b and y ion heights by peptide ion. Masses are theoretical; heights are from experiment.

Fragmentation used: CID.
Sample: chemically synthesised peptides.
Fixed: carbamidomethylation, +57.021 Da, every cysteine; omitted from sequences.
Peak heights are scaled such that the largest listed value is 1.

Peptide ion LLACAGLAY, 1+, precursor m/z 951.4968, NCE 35
298.213 (rel. 0.006)(b3) 366.202 (rel. 0.010)(y3) 423.224 (rel. 0.012)(y4) 458.243 (rel. 0.025)(b4) 494.261 (rel. 0.038)(y5)
529.280 (rel. 0.049)(b5) 586.302 (rel. 0.211)(b6) 654.292 (rel. 0.169)(y6) 699.386 (rel. 0.641)(b7) 725.329 (rel. 0.224)(y7)
770.423 (rel. 1.000)(b8) 838.413 (rel. 0.003)(y8)

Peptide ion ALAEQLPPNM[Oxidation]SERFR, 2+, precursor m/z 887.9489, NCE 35
256.166 (rel. 0.014)(b3) 322.187 (rel. 0.114)(y2) 385.208 (rel. 0.120)(b4) 478.224 (rel. 0.519)(y7 2+) 478.288 (rel. 0.519)(y3)
513.267 (rel. 0.173)(b5) 526.751 (rel. 0.183)(y8 2+) 575.277 (rel. 0.496)(y9 2+) 607.331 (rel. 0.367)(y4) 626.351 (rel. 0.360)(b6)
631.819 (rel. 0.259)(y10 2+) 694.363 (rel. 0.105)(y5) 695.848 (rel. 0.606)(y11 2+) 723.404 (rel. 0.382)(b7) 727.359 (rel. 0.130)(b13 2+)
760.370 (rel. 0.378)(y12 2+) 800.893 (rel. 0.046)(b14 2+) 820.456 (rel. 0.279)(b8) 841.398 (rel. 0.036)(y6) 852.430 (rel. 1.000)(y14 2+)
934.499 (rel. 0.016)(b9) 955.441 (rel. 0.028)(y7) 1052.494 (rel. 0.028)(y8) 1081.535 (rel. 0.134)(b10) 1149.547 (rel. 0.149)(y9)
1262.631 (rel. 0.033)(y10) 1297.609 (rel. 0.144)(b12) 1390.690 (rel. 0.030)(y11) 1453.710 (rel. 0.075)(b13) 1519.732 (rel. 0.031)(y12)
1600.779 (rel. 0.054)(b14)

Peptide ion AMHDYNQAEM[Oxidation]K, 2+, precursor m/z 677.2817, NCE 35
203.085 (rel. 0.002)(b2) 294.148 (rel. 0.057)(y2) 340.144 (rel. 0.074)(b3) 423.191 (rel. 0.017)(y3) 430.671 (rel. 0.009)(b7 2+)
450.200 (rel. 0.002)(y7 2+) 455.171 (rel. 0.071)(b4) 466.190 (rel. 0.002)(b8 2+) 494.228 (rel. 0.051)(y4) 507.713 (rel. 0.004)(y8 2+)
530.711 (rel. 0.011)(b9 2+) 576.243 (rel. 1.000)(y9 2+) 604.229 (rel. 0.023)(b10 2+) 618.234 (rel. 0.063)(b5) 622.286 (rel. 0.036)(y5)
641.763 (rel. 0.072)(y10 2+) 732.277 (rel. 0.041)(b6) 736.329 (rel. 0.087)(y6) 860.336 (rel. 0.060)(b7) 899.393 (rel. 0.142)(y7)
931.373 (rel. 0.059)(b8) 1014.420 (rel. 0.208)(y8) 1060.415 (rel. 0.121)(b9) 1151.479 (rel. 0.035)(y9) 1207.451 (rel. 0.035)(b10)
1282.519 (rel. 0.001)(y10)

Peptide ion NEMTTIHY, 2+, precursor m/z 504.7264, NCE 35
182.081 (rel. 0.101)(y1) 244.093 (rel. 0.432)(b2) 267.140 (rel. 0.002)(y4 2+) 317.663 (rel. 0.007)(y5 2+) 319.140 (rel. 0.120)(y2)
375.133 (rel. 0.221)(b3) 383.184 (rel. 0.015)(y6 2+) 414.189 (rel. 0.180)(b7 2+) 432.224 (rel. 0.113)(y3) 447.705 (rel. 0.040)(y7 2+)
476.181 (rel. 0.128)(b4) 533.272 (rel. 0.209)(y4) 577.229 (rel. 0.012)(b5) 634.320 (rel. 0.500)(y5) 690.313 (rel. 0.021)(b6)
765.360 (rel. 1.000)(y6) 827.372 (rel. 0.112)(b7) 894.403 (rel. 0.018)(y7)

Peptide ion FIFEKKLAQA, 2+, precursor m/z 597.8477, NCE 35
218.114 (rel. 0.029)(y2) 261.160 (rel. 0.215)(b2) 289.151 (rel. 0.024)(y3) 329.716 (rel. 0.009)(y6 2+) 394.237 (rel. 0.008)(y7 2+)
397.234 (rel. 0.002)(b6 2+) 402.235 (rel. 0.011)(y4) 408.228 (rel. 0.054)(b3) 453.776 (rel. 0.002)(b7 2+) 467.771 (rel. 1.000)(y8 2+)
489.295 (rel. 0.012)(b8 2+) 524.313 (rel. 0.160)(y9 2+) 530.330 (rel. 0.145)(y5) 537.271 (rel. 0.064)(b4) 553.324 (rel. 0.093)(b9 2+)
658.425 (rel. 0.244)(y6) 665.366 (rel. 0.015)(b5) 787.467 (rel. 0.190)(y7) 793.461 (rel. 0.039)(b6) 906.545 (rel. 0.102)(b7)
934.536 (rel. 0.521)(y8) 977.582 (rel. 0.141)(b8) 1047.620 (rel. 0.003)(y9) 1105.641 (rel. 0.001)(b9)

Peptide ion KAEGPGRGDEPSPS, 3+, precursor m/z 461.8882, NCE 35
165.095 (rel. 0.001)(b3 2+) 200.139 (rel. 0.001)(b2) 203.103 (rel. 0.139)(y2) 242.132 (rel. 0.001)(b5 2+) 290.135 (rel. 0.002)(y3)
329.182 (rel. 0.003)(b3) 348.693 (rel. 0.001)(b7 2+) 377.204 (rel. 0.001)(b8 2+) 386.203 (rel. 0.002)(b4) 387.187 (rel. 0.006)(y4)
434.717 (rel. 0.011)(b9 2+) 499.239 (rel. 0.023)(b10 2+) 499.731 (rel. 0.015)(y10 2+) 516.230 (rel. 0.002)(y5) 540.278 (rel. 0.002)(b6)
547.765 (rel. 0.005)(b11 2+) 591.281 (rel. 1.000)(b12 2+) 628.281 (rel. 0.005)(y13 2+) 631.257 (rel. 0.001)(y6) 639.807 (rel. 0.004)(b13 2+)
688.278 (rel. 0.001)(y7) 696.379 (rel. 0.001)(b7) 753.400 (rel. 0.001)(b8) 868.427 (rel. 0.001)(b9) 901.401 (rel. 0.001)(y9)
997.470 (rel. 0.001)(b10) 998.454 (rel. 0.001)(y10) 1055.475 (rel. 0.001)(y11)

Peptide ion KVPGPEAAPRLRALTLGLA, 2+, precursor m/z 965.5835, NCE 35
325.223 (rel. 0.001)(b3) 373.245 (rel. 0.002)(y4) 382.245 (rel. 0.005)(b4) 424.237 (rel. 0.003)(b9 2+) 464.303 (rel. 0.006)(y9 2+)
474.292 (rel. 0.003)(y5) 479.298 (rel. 0.002)(b5) 502.288 (rel. 0.004)(b10 2+) 542.353 (rel. 0.002)(y10 2+) 558.830 (rel. 0.005)(b11 2+)
587.376 (rel. 0.002)(y6) 608.340 (rel. 0.013)(b6) 626.398 (rel. 0.012)(y12 2+) 636.880 (rel. 0.011)(b12 2+) 658.413 (rel. 0.011)(y7)
661.917 (rel. 0.104)(y13 2+) 672.399 (rel. 0.008)(b13 2+) 679.377 (rel. 0.005)(b7) 726.438 (rel. 0.003)(y14 2+) 728.941 (rel. 0.011)(b14 2+)
774.965 (rel. 0.043)(y15 2+) 779.465 (rel. 0.007)(b15 2+) 803.475 (rel. 0.023)(y16 2+) 814.515 (rel. 0.025)(y8) 836.007 (rel. 0.029)(b16 2+)
847.467 (rel. 0.007)(b9) 852.002 (rel. 1.000)(y17 2+) 864.518 (rel. 0.043)(b17 2+) 901.536 (rel. 0.084)(y18 2+) 921.060 (rel. 0.115)(b18 2+)
927.599 (rel. 0.034)(y9) 1003.568 (rel. 0.019)(b10) 1083.700 (rel. 0.004)(y10) 1116.652 (rel. 0.008)(b11) 1180.752 (rel. 0.032)(y11)
1251.790 (rel. 0.014)(y12) 1272.754 (rel. 0.009)(b12) 1322.827 (rel. 0.060)(y13) 1343.791 (rel. 0.002)(b13) 1451.869 (rel. 0.002)(y14)
1456.875 (rel. 0.002)(b14) 1548.922 (rel. 0.004)(y15) 1557.922 (rel. 0.001)(b15) 1605.943 (rel. 0.006)(y16) 1702.996 (rel. 0.013)(y17)
1802.065 (rel. 0.001)(y18)

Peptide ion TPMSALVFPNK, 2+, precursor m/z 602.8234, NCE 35
199.108 (rel. 0.093)(b2) 261.156 (rel. 0.073)(y2) 330.148 (rel. 0.057)(b3) 358.208 (rel. 0.786)(y3) 359.218 (rel. 0.125)(y6 2+)
394.737 (rel. 0.009)(y7 2+) 417.180 (rel. 0.104)(b4) 438.253 (rel. 0.042)(y8 2+) 488.217 (rel. 0.472)(b5) 503.773 (rel. 0.150)(y9 2+)
505.277 (rel. 1.000)(y4) 552.299 (rel. 0.498)(y10 2+) 700.370 (rel. 0.525)(b7) 717.429 (rel. 0.447)(y6) 788.466 (rel. 0.332)(y7)
847.438 (rel. 0.332)(b8) 875.499 (rel. 0.488)(y8) 944.491 (rel. 0.058)(b9) 1006.539 (rel. 0.277)(y9) 1058.534 (rel. 0.091)(b10)
1103.592 (rel. 0.014)(y10)

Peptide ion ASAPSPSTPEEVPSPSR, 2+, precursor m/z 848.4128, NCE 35
262.151 (rel. 0.004)(y2) 359.204 (rel. 0.038)(y3) 414.198 (rel. 0.024)(b5) 446.236 (rel. 0.029)(y4) 499.251 (rel. 0.002)(y9 2+)
511.251 (rel. 0.003)(b6) 543.289 (rel. 0.617)(y5) 593.291 (rel. 0.001)(y11 2+) 598.283 (rel. 0.011)(b7) 641.817 (rel. 0.046)(y12 2+)
642.357 (rel. 0.190)(y6) 699.331 (rel. 0.088)(b8) 733.860 (rel. 1.000)(y14 2+) 769.378 (rel. 0.295)(y15 2+) 771.400 (rel. 0.026)(y7)
796.384 (rel. 0.008)(b9) 812.894 (rel. 0.015)(y16 2+) 900.442 (rel. 0.009)(y8) 925.426 (rel. 0.023)(b10) 997.495 (rel. 0.404)(y9)
1054.469 (rel. 0.062)(b11) 1098.543 (rel. 0.048)(y10) 1153.537 (rel. 0.315)(b12) 1185.575 (rel. 0.010)(y11) 1250.590 (rel. 0.013)(b13)
1282.627 (rel. 0.240)(y12) 1337.622 (rel. 0.036)(b14) 1369.659 (rel. 0.027)(y13) 1434.675 (rel. 0.002)(b15) 1466.712 (rel. 0.033)(y14)
1521.707 (rel. 0.006)(b16)